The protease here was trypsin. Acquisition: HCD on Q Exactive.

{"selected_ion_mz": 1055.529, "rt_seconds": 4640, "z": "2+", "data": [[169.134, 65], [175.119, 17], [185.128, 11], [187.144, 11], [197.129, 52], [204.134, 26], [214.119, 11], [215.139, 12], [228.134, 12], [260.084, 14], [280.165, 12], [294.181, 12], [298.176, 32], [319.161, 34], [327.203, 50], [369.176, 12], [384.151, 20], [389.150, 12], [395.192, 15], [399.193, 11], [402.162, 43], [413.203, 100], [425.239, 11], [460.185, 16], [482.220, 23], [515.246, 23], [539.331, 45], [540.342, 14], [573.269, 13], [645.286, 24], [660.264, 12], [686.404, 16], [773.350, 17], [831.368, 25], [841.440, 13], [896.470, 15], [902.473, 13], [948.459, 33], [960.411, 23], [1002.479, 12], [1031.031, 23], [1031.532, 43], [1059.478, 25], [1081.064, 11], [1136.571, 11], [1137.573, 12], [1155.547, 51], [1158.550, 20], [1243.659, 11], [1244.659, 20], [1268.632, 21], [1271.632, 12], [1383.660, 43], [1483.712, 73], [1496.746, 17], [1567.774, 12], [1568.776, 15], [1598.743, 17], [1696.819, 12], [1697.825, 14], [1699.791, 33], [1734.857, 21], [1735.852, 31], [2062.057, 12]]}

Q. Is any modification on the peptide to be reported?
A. Yes, it is modified: deamidation on N16.

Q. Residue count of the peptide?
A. A total of 18 residues.

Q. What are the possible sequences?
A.
* LTPVTDPDLVVEWYYN(+0.98)GK | 0.90

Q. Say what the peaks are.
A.
m/z 204.134: y2
m/z 319.161: y3
m/z 482.220: y4
m/z 645.286: y5
m/z 831.368: y6
m/z 960.411: y7
m/z 1059.478: y8
m/z 1158.550: y9
m/z 1271.632: y10
m/z 1483.712: y12
m/z 1598.743: y13
m/z 1699.791: y14
m/z 948.459: y16^2
m/z 215.139: b2
m/z 197.129: b2-H2O
m/z 294.181: b3-H2O
m/z 187.144: a2
m/z 280.165: internal TPV-H2O
m/z 298.176: internal TPV
m/z 413.203: internal PVTD
m/z 425.239: internal PDLV

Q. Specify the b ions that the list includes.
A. b2.